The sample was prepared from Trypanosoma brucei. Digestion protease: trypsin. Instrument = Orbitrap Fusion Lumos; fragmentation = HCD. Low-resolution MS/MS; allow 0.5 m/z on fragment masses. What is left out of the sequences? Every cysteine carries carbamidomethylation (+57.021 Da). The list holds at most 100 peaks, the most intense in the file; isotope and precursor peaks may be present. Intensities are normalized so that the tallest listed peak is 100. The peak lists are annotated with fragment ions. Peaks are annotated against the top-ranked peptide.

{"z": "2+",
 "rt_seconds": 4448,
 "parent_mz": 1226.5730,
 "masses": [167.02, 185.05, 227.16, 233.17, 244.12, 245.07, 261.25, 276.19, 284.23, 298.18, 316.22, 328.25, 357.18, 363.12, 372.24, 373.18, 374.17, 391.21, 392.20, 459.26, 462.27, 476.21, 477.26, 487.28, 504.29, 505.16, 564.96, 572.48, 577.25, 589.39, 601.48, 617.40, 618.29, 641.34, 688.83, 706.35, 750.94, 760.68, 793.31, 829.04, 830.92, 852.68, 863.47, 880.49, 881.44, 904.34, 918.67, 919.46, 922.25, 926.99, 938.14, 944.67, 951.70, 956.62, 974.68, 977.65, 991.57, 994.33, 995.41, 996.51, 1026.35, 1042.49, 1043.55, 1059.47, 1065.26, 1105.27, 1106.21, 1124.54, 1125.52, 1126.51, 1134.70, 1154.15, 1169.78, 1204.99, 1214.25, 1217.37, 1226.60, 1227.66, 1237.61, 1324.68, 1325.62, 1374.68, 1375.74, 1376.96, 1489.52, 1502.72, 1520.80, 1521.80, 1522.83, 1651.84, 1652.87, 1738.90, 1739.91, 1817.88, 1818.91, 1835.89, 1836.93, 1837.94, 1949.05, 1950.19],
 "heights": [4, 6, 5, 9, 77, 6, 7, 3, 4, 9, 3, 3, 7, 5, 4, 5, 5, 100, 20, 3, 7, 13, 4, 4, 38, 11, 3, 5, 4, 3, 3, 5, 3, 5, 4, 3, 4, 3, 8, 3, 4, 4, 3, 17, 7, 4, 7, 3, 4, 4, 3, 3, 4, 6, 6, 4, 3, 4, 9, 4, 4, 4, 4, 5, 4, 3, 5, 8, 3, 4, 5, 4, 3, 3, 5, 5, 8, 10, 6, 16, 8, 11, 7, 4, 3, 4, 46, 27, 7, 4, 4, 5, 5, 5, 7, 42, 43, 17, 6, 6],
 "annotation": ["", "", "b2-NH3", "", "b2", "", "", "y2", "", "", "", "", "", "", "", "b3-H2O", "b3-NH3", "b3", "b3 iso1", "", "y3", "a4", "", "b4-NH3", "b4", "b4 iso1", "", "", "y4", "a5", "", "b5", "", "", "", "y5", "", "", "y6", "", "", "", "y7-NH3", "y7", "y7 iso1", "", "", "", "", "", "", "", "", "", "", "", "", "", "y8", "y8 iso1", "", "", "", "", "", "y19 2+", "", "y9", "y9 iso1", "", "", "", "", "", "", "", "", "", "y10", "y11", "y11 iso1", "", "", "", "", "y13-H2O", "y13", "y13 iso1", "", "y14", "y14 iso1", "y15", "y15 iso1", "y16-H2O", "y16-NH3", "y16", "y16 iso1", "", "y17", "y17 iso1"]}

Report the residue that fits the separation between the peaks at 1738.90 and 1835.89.
The gap is 96.99, which matches proline (P), residue mass 97.05.

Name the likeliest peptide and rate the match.
DQFILPSMPVSLEDSSEDWEK
Certainty: very high

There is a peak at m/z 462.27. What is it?
That peak, m/z 462.27, is y3: the last 3 residues (WEK), charge 1+.